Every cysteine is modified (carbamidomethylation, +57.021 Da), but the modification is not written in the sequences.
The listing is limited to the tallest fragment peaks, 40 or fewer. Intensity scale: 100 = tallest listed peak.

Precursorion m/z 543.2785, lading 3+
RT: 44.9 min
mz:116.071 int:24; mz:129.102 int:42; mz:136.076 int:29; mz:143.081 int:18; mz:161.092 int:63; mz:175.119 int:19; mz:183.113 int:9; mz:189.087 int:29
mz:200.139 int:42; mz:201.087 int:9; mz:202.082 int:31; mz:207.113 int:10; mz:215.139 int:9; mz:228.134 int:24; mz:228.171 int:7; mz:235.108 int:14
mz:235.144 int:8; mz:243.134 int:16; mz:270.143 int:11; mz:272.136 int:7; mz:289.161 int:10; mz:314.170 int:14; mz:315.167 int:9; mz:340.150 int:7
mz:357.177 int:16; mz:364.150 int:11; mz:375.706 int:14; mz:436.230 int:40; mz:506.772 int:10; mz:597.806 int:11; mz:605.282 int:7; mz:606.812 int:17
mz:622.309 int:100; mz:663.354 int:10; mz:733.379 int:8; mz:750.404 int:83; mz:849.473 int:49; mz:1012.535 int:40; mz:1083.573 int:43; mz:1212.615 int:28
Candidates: {"TSNLEAYVKWFNR": 0.99}
Elemental formula: C75H110N20O21
Monoisotopic mass: 1626.8154 Da
Precursor mass error: -1.1 ppm
Matched intensity: 87%
Backbone bonds with an ion: 11 of 12
Observed mass: 1626.814 Da
Order taken from the database: T1-S2
What each peak is: 136.08 -> imm(Y), 161.09 -> a2, 175.12 -> y1, 189.09 -> b2, 200.14 -> int. NL-CO, 201.09 -> int. EA, 202.08 -> int. SN, 207.11 -> int. AY-CO, 215.14 -> int. LE-CO, 228.13 -> int. NL, 228.17 -> int. VK, 235.11 -> int. AY, 243.13 -> int. LE, 272.14 -> y2-NH3, 289.16 -> y2, 314.17 -> int. LEA, 315.17 -> int. SNL, 357.18 -> int. NLE, 364.15 -> int. EAY, 375.71 -> y5++, 436.23 -> y3, 506.77 -> y7++, 597.81 -> y9-H2O++, 605.28 -> y4-NH3, 606.81 -> y9++, 622.31 -> y4, 663.35 -> y10++, 733.38 -> y5-NH3, 750.40 -> y5, 849.47 -> y6, 1012.54 -> y7, 1083.57 -> y8, 1212.62 -> y9

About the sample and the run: Sample conditions: run type: standard. Frag. method: HCD. These are synthetic peptides, not a digest.